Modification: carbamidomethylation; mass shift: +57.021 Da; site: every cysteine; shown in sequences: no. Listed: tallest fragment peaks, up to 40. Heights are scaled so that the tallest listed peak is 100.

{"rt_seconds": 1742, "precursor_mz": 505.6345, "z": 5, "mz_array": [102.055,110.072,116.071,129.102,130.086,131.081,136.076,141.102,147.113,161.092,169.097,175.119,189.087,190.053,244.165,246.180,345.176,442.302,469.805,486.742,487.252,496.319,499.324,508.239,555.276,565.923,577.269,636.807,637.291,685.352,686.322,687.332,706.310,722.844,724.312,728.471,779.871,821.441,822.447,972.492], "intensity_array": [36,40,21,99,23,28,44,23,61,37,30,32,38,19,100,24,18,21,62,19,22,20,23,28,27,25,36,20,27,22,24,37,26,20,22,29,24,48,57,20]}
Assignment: KTDYESAGNNATYHGTKGEHTSR
Reliability: 99%
Competing matches: none in contention
Precursor mass error: -0.5 ppm
Explained intensity: 35%
Neutral mass: 2523.136 Da
Ion assignments:
m/z 175.119: y1 +R
m/z 686.322: y6
m/z 972.492: y9 +GTK
m/z 486.742: y9^2
m/z 555.276: y10^2 +H
m/z 636.807: y11^2 +Y
m/z 687.332: y12^2 +T
m/z 722.844: y13^2 +A
m/z 779.871: y14^2 +N
m/z 577.269: y16^3 +GN
m/z 345.176: b3 +KTD
m/z 508.239: b4 +Y
m/z 724.312: b6 +ES
m/z 706.310: b6-H2O
m/z 102.055: immonium E
m/z 110.072: immonium H
m/z 136.076: immonium Y

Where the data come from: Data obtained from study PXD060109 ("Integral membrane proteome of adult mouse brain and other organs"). Organism: Mus musculus. Recorded for this sample: genotype: wild type; material: forebrain; extract: integral membrane fraction (carbonate-extracted); time: adult. The peptides come from proteins digested with trypsin.